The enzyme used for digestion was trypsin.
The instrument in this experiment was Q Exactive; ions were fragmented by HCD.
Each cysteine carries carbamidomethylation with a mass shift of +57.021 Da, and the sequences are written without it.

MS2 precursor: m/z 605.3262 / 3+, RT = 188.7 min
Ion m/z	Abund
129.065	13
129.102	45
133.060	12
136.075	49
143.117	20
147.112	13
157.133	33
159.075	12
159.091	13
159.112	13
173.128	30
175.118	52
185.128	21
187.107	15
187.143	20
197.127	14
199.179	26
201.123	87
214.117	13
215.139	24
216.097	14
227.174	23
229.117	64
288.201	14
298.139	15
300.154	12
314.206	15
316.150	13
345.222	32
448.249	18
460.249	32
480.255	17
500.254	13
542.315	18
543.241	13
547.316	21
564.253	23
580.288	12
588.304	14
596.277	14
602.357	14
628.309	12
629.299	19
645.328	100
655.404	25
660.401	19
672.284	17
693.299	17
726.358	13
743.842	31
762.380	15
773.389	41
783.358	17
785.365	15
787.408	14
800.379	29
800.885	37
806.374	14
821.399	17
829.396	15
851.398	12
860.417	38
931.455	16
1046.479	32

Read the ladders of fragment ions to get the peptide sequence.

The uncharged mass of the precursor at m/z 605.3262 (3+) is 1812.957 Da.

y series read C-terminus first; origin at water plus a proton (19.018):
y1 175.118: +156.100 = R
y2 288.201: +113.083 = L/I
y3 345.222: +57.021 = G
y4 460.249: +115.027 = maybe D
y5 588.304: +128.055 = Q
y6 645.328: +57.024 = G
y7 773.389: +128.061 = Q
y8 860.417: +87.028 = S
y9 931.455: +71.038 = A
y10 1046.479: +115.024 = D
Gap between the last y ion and the whole peptide (MH+): 767.49 = a stretch that the mass alone does not identify

b ions, from the N-terminus, starting at a proton (1.007):
b2 229.117: +228.110 = a gap that may be D + L/I, or E + V, or M + P (this step gives no order)
b3 316.150: +87.033 = S
b5 542.315: +226.165 = maybe L/I + L/I
b6 655.404: +113.089 = L/I

Given the precursor mass, the b ion at 655.404 and the y ion at 1046.479 break bonds that are 113.09 apart: L/I

Sequence with mass gaps: {228.110}S{226.165}LLDASQGQ{115.027}GLR. Mass does not tell L from I, so L stands for either.

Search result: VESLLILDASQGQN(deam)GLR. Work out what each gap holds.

VE accounts for the 228.110 gap (calc. 228.111).
LL accounts for the 226.165 gap (calc. 226.168).
N(deam) accounts for the 115.027 gap (calc. 115.027).
Calculated mass 1812.958 Da; observed 1812.957 Da.

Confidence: 99%
Fragment matches:
* 645.328 = y6
* 201.123 = a2
* 229.117 = b2
* 175.118 = y1
* 773.389 = y7
* 860.417 = y8
* 460.249 = y4
* 345.222 = y3
* 1046.479 = y10
* 199.179 = internal LL-CO
* 655.404 = b6
* 227.174 = internal LL
* 542.315 = b5
* 931.455 = y9
* 314.206 = internal SLL
* 298.139 = b3-H2O
* 588.304 = y5
* 216.097 = internal SQ
* 288.201 = y2
* 316.150 = b3
* 159.075 = internal AS
* 300.154 = internal LDA
* 580.288 = y11++